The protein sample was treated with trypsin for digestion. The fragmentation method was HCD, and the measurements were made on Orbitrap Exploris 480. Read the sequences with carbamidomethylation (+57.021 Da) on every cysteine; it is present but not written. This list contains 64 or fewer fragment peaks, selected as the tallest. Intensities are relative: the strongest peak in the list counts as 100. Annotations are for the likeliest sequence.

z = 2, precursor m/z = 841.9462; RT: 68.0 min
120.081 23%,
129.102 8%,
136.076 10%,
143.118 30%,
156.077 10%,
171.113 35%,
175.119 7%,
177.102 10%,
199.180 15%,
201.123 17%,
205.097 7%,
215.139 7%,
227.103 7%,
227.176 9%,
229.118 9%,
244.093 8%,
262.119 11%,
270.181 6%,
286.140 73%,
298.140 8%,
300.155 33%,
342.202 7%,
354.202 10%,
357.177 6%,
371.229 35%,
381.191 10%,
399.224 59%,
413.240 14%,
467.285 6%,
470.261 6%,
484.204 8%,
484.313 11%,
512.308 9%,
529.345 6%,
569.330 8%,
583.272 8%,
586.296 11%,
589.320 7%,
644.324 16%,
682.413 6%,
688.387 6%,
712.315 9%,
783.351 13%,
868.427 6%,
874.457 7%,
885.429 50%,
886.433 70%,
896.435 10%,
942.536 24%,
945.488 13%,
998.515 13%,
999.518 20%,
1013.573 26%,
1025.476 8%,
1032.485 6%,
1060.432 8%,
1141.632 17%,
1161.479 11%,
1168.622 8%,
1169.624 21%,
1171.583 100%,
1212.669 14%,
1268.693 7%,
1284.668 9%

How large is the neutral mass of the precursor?
It comes to 1681.878 Da, via (m/z − 1.00728) × 2.

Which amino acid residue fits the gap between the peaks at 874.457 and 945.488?
The match is alanine (A): gap 71.031, residue mass 71.037.

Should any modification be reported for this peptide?
The answer is no.

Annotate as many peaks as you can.
589.32 [y5], 688.39 [y6 +V], 874.46 [y8 +GE], 945.49 [y9 +A], 1171.58 [y11 +PE], 586.30 [y11^2+], 1284.67 [y12 +I], 171.11 [b2 +GI], 286.14 [b3 +D], 399.22 [b4 +I], 512.31 [b5 +I], 129.10 [y1-H2O], 371.23 [y3-H2O], 143.12 [a2], 484.31 [a5], 298.14 [int(PEA)], 300.16 [int(VEA)], 342.20 [int(IDI)], 357.18 [int(AGEV)], 413.24 [int(VEAL)], 484.20 [int(PEAGE)], 583.27 [int(PEAGEV)]

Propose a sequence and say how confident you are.
GIDIIPEAGEVEALEK
Certainty: confident, 99%

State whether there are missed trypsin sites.
No missed sites.

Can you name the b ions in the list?
b2, b3, b4 and b5.

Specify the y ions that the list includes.
y5, y6, y8, y9, y11 and y12.

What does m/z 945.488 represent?
The ion y9 gives the peak at m/z 945.488; it corresponds to the last 9 residues (AGEVEALEK), charge 1+.